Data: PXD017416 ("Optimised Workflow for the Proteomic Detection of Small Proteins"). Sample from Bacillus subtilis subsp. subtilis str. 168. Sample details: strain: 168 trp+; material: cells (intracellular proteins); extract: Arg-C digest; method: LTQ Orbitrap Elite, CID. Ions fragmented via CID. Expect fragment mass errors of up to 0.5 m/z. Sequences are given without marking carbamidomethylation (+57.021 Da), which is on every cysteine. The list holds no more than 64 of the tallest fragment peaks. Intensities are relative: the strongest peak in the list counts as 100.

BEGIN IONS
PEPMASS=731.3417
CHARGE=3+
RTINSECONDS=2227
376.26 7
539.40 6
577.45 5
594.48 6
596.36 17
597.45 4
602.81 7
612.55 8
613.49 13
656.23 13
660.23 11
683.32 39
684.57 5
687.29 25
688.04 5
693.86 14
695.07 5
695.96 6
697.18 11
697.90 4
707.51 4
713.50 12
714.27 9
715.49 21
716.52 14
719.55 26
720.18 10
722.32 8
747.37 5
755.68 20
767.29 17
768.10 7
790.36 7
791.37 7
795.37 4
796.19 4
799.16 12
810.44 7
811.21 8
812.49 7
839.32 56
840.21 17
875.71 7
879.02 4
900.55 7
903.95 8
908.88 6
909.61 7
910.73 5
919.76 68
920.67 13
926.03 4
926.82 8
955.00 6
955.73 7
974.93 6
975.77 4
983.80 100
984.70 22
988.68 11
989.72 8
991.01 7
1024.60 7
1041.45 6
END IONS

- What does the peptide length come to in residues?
  The peptide has 19 residues.

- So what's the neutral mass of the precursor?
  2191.003 Da, from (m/z − 1.00728) × 3.

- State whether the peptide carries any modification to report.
  No modifications to list.

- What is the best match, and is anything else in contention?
  - GSMVKVISWYDNESGYSNR 99%

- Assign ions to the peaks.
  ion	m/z
y3	376.26
y4	539.40
y5	596.36
y5 isotope	597.45
y10++	602.81
y6	683.32
y11++	695.96
b7	715.49
b13++	755.68
b14++	799.16
y7	812.49
b9	988.68
b9 isotope	989.72
y9	1041.45

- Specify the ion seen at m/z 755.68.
  The ion b13++ gives the peak at m/z 755.68; it corresponds to the first 13 residues (GSMVKVISWYDNE), charge 2+.